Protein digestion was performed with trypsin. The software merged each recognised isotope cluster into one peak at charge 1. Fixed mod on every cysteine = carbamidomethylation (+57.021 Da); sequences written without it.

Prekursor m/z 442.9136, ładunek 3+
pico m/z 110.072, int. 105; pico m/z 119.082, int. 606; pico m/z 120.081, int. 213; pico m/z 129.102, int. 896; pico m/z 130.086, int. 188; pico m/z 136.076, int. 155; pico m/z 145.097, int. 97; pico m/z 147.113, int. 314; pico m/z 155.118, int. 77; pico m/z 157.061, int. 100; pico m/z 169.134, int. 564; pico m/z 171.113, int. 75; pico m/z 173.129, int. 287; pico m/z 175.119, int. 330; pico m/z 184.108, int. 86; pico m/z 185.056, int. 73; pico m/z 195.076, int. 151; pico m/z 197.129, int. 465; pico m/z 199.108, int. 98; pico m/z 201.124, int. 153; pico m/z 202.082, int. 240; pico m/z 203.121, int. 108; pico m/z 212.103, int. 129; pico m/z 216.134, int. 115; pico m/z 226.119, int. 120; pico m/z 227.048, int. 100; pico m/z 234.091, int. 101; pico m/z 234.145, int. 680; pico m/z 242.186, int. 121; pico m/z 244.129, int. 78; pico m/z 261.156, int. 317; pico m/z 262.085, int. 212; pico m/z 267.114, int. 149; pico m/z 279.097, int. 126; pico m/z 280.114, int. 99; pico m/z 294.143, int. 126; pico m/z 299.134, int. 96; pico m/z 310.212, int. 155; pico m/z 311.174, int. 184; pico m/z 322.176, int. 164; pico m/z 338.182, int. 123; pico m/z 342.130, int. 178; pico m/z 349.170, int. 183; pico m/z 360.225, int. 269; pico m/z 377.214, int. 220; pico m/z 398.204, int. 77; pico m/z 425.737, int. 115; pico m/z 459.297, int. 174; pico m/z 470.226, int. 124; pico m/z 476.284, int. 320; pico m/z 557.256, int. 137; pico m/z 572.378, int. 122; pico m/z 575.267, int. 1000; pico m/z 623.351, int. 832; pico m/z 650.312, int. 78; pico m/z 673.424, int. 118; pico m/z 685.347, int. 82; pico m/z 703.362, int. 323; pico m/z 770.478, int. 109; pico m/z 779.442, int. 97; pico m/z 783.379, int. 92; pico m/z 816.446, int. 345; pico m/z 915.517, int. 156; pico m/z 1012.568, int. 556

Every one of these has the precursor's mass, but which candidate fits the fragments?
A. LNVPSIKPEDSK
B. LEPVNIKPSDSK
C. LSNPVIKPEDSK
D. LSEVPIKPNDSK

(C)
The b and y ion matches total 6 for A, 3 for B, 9 for C and 4 for D.

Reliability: very strong, 99%
Peak annotations: 129.102 [y1-18]; 130.086 [y1-17]; 147.113 [y1]; 173.129 [a2]; 201.124 [b2]; 216.134 [y2-18]; 234.145 [y2]; 299.134 [int. SNP]; 310.212 [int. PVI]; 311.174 [int. NPV]; 342.130 [int. PED]; 349.170 [y3]; 398.204 [int. SNPV]; 470.226 [int. KPED]; 557.256 [y5-18]; 575.267 [y5]; 685.347 [y6-18]; 703.362 [y6]; 816.446 [y7]; 915.517 [y8]; 1012.568 [y9]